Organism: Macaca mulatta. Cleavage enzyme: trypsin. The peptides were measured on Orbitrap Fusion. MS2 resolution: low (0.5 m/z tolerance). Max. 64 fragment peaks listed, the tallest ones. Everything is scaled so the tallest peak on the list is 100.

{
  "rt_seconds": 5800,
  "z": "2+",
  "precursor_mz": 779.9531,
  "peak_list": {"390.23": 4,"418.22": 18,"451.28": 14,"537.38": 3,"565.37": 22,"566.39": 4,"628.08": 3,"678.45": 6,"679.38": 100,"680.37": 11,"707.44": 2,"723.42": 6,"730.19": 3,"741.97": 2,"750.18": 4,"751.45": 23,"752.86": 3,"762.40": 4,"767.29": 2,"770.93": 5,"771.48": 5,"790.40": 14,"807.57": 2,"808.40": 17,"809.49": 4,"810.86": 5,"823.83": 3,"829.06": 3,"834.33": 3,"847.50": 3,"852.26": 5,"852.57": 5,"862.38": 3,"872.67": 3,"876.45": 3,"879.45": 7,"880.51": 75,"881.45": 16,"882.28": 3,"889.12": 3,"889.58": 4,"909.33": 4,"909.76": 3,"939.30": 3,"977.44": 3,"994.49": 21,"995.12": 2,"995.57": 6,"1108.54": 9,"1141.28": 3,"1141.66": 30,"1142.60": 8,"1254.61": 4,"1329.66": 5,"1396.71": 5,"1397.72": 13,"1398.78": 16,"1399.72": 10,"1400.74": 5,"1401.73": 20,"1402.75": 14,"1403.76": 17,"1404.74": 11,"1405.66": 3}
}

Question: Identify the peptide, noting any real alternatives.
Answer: {"[TMTpro]-LFWEPMK[TMTpro]": "confident"}

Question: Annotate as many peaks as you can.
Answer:
a1: 390.23
b1: 418.22
y1: 451.28
a2: 537.38
b2: 565.37
b2 13C: 566.39
y3: 679.38
y3 13C: 680.37
a3: 723.42
b3: 751.45
prec-H2O 2+: 770.93
y4-H2O: 790.40
y4: 808.40
y4 13C: 809.49
b4-H2O: 862.38
b4: 880.51
b4 13C: 881.45
y5: 994.49
b6: 1108.54
y6: 1141.66
y6 13C: 1142.60

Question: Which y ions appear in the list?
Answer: y1, y3, y4, y5 and y6.

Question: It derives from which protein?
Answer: Glutathione peroxidase (GPX3, A0A1D5QUU6), residues 168 to 174; it is shared, with other genes numbering 2.

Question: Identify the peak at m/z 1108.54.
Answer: The ion b6 accounts for m/z 1108.54: the first 6 residues (LFWEPM), charge 1+.